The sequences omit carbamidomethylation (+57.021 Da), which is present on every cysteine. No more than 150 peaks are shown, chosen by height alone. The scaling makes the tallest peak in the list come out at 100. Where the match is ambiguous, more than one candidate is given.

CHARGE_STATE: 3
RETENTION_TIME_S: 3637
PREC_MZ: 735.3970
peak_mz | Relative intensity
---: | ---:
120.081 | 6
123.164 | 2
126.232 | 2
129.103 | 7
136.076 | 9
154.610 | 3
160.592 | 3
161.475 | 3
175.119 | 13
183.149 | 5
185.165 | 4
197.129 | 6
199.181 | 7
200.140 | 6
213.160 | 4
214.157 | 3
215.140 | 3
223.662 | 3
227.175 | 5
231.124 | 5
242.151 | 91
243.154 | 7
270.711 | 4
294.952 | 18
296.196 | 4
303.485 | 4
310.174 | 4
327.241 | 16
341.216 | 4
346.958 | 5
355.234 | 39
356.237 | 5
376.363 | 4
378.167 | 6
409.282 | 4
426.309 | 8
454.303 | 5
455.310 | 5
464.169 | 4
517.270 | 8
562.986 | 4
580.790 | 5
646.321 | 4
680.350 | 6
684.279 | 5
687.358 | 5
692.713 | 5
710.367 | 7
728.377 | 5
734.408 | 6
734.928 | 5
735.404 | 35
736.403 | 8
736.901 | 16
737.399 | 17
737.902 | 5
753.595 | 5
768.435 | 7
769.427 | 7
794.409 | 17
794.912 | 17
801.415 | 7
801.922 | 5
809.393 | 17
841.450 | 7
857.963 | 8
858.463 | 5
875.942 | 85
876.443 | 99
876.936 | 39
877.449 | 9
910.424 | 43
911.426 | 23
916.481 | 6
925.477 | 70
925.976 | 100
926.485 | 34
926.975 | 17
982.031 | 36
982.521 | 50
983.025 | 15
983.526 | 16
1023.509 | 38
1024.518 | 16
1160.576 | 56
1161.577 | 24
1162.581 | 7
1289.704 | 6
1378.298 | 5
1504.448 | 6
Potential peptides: {"GALLVYDIAKHLTYENVER": 0.99}
Formula: C100H158N26O30; Theoretical neutral mass: 2203.1637 Da; Precursor error: +2.5 ppm; Bonds covered: 13 of 18; Measured neutral mass: 2203.169 Da; Stretches of unproven order: G1-A2, D7-I8, A9-K10, N16-E18
Fragment annotation:
  136.08 Imm-Y
  175.12 y1+
  185.17 int LV-CO
  197.13 int LT-H2O
  199.18 int LL-CO
  200.14 int AK
  213.16 int LV
  214.16 a3+
  215.14 int LT
  227.18 int LL
  242.15 b3+
  243.15 b3+ iso1
  327.24 a4+
  355.23 b4+
  356.24 b4+ iso1
  378.17 int VYD
  426.31 a5+
  454.30 b5+
  517.27 y4+
  580.79 y9++
  646.32 y5+
  680.35 y11++
  692.71 y17+++
  728.38 y12-NH3++
  794.41 y13++
  794.91 y13++ iso1
  809.39 y6+
  875.94 y14++
  876.44 y14++ iso1
  910.42 y7+
  911.43 y7+ iso1
  916.48 y15-H2O++
  925.48 y15++
  925.98 y15++ iso1
  926.49 y15++ iso2
  982.03 y16++
  1023.51 y8+
  1024.52 y8+ iso1
  1160.58 y9+
  1161.58 y9+ iso1
  1162.58 y9+ iso2

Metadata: The sample derives from Homo sapiens. The technique used to fragment the peptides was HCD.